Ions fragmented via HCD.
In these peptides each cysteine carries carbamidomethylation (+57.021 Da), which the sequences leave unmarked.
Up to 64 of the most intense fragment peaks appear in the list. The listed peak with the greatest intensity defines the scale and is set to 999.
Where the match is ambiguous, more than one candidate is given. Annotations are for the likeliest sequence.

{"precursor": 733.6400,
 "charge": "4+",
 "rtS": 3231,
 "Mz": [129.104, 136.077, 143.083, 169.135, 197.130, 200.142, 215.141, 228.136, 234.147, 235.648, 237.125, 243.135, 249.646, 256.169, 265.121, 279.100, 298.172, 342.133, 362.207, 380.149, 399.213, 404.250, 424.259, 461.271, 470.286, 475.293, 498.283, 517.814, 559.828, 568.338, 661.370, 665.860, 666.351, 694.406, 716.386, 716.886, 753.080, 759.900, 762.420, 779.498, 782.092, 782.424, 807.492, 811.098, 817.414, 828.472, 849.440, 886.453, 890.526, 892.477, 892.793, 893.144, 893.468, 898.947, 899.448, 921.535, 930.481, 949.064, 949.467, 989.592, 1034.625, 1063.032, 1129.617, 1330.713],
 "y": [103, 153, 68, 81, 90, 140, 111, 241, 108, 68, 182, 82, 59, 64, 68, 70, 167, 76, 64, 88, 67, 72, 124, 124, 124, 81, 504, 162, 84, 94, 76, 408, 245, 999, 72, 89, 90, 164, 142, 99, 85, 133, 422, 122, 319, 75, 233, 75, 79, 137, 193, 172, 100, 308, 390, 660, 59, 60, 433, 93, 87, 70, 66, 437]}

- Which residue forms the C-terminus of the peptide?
  Lysine, symbol K.

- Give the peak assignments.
  y2 +SK at 234.147, y3 +Q at 362.207, y4 +L at 475.293, y5 +W at 661.370, y6 +T at 762.420, y7 +K at 890.526, y8 +V at 989.592, y11 +PED at 1330.713, y11^2 at 665.860, y12^2 +T at 716.386, y13^2 +S at 759.900, y14^2 +D at 817.414, y15^2 +Y at 898.947, y16^2 +T at 949.467, y18^2 +NI at 1063.032, b3 +RQN at 399.213, b4 +V at 498.283, b4^2 at 249.646, b5^2 +P at 298.172, b6 +V at 694.406, b7 +I at 807.492, b7^2 at 404.250, b8 +N at 921.535, b8^2 at 461.271, b9 +I at 1034.625, b9^2 at 517.814, b10^2 +T at 568.338, y1-H2O at 129.104, b10-NH3^2 at 559.828, a4 at 470.286, a7 at 779.498, VP-CO internal at 169.135, VP internal at 197.130, IN-CO internal at 200.142, IT internal at 215.141, IN internal at 228.136, TY-CO internal at 237.125, TY internal at 265.121, YD internal at 279.100, PED internal at 342.133, TYD internal at 380.149, PVIN internal at 424.259, Imm-Y at 136.077, y12^2 iso1 at 716.886, y15^2 iso1 at 899.448

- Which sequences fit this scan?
  RQNVPVINITYDSTPEDVKTWLQSK
ID confidence: very strong, 99%

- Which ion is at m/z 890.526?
  m/z: 890.526 | Ion: y7 | Description: the last 7 residues (KTWLQSK), charge 1+